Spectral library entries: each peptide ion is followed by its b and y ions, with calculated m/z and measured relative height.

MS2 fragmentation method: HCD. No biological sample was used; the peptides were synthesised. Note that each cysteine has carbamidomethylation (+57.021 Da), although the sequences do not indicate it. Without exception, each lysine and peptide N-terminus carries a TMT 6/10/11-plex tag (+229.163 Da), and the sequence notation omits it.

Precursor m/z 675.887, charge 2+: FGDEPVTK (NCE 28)
376.28	15	y1
377.24	15	b1
434.26	5	b2
477.32	14	y2
549.29	100	b3
576.39	2	y3
673.44	50	y4
678.33	40	b4
802.49	58	y5
874.45	5	b6
917.51	3	y6
974.54	11	y7

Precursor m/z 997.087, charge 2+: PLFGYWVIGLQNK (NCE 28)
376.28	33	y1
440.31	50	b2
490.32	33	y2
587.38	75	b3
618.38	42	y3
644.40	25	b4
731.46	25	y4
788.48	100	y5
807.46	50	b5
901.57	75	y6
993.54	42	b6
1000.64	33	y7
1092.61	50	b7
1186.71	33	y8
1205.69	50	b8
1349.78	8	y9
1375.80	17	b10
1406.80	33	y10
1553.87	8	y11

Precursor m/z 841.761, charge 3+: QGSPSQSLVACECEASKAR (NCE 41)
175.12	32	y1
246.16	9	y2
358.23	42	b1
381.25	13	y5(2+)
415.25	29	b2
502.28	100	b3
525.78	11	y7(2+)
590.30	6	y8(2+)
603.41	4	y3
670.32	6	y9(2+)
686.37	29	b5
690.45	6	y4
705.84	15	y10(2+)
761.48	23	y5
811.91	6	y12(2+)
814.43	37	b6
890.53	10	y6
901.46	55	b7
1014.54	21	b8
1050.56	18	y7
1113.61	5	b9
1179.60	13	y8
1339.63	13	y9
1410.67	28	y10
1509.74	11	y11

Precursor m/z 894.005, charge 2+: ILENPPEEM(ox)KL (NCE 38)
343.25	100	b1
456.34	50	b2
489.36	17	y2
496.27	1	y6(2+)
544.80	8	y7(2+)
585.38	75	b3
636.40	4	y3
699.42	82	b4
765.44	3	y4
796.48	15	b5
991.53	5	y6
1022.57	4	b7
1088.59	13	y7
1151.61	4	b8
1202.63	3	y8
1331.67	1	y9
1444.76	1	y10

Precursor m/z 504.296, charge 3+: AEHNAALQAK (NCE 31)
284.16	10	b3(2+)
341.18	61	b4(2+)
376.28	33	y1
376.70	100	b5(2+)
412.22	84	b6(2+)
430.25	3	b2
447.31	41	y2
468.76	9	b7(2+)
532.79	8	b8(2+)
567.31	11	b3
575.37	37	y3
688.46	23	y4
759.49	16	y5
823.43	11	b6
830.53	4	y6
936.51	3	b7

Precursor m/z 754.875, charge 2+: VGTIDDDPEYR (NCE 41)
175.12	27	y1
329.24	15	b1
338.18	56	y2
386.26	8	b2
467.22	1	y3
487.31	15	b3
564.28	100	y4
600.39	5	b4
679.30	4	y5
715.42	10	b5
794.33	2	y6
830.45	10	b6
945.47	20	b7
1171.57	1	b9

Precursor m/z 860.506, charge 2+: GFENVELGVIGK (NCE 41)
287.19	62	b1
376.28	44	y1
433.30	100	y2
434.26	40	b2
546.38	54	y3
563.30	59	b3
645.45	11	y4
677.35	97	b4
702.47	33	y5
776.41	37	b5
815.56	18	y6
905.46	63	b6
944.60	12	y7
1018.54	20	b7
1043.67	4	y8
1075.56	41	b8
1157.71	3	y9
1174.63	15	b9
1286.75	1	y10
1287.71	5	b10
1344.74	1	b11

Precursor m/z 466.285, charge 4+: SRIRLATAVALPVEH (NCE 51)
156.08	100	y1
237.16	3	b2(2+)
241.12	3	y4(2+)
285.12	14	y2
309.54	1	b6(3+)
317.20	2	b1
343.22	2	b7(3+)
371.75	6	b4(2+)
384.19	6	y3
428.29	3	b5(2+)
463.81	4	b6(2+)
473.30	2	b2
481.24	6	y4
514.33	24	b7(2+)
549.85	18	b8(2+)
586.39	6	b3
599.39	11	b9(2+)
634.90	2	b10(2+)
1027.66	2	b7

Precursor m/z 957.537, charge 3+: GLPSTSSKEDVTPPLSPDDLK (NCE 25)
287.19	2	b1
376.28	14	y1
400.28	18	b2
489.36	25	y2
604.39	12	y3
605.85	55	y9(2+)
656.37	3	y10(2+)
673.39	9	b9(2+)
730.90	62	b10(2+)
780.44	28	b11(2+)
816.47	17	y5
830.96	100	b12(2+)
879.49	5	b13(2+)
903.50	12	y6
928.01	3	b14(2+)
984.56	13	b15(2+)
1016.58	2	y7
1028.07	13	b16(2+)
1093.60	2	y16(2+)
1113.64	9	y8
1134.11	14	b18(2+)
1144.13	2	y17(2+)
1191.63	22	b19(2+)
1210.69	43	y9
1236.17	25	y19(2+)
1248.17	5	b20(2+)
1311.74	8	y10
1410.80	14	y11
1460.80	2	b10
1525.83	3	y12
1559.87	2	b11
1660.92	11	b12

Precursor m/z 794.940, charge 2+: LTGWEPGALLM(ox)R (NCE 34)
175.12	36	y1
343.25	79	b1
444.30	32	b2
501.32	21	b3
687.40	29	b4
773.43	36	y7
816.45	100	b5
902.48	4	y8
970.52	4	b7
1041.56	14	b8
1145.58	4	y10
1154.64	11	b9
1246.62	7	y11
1267.72	7	b10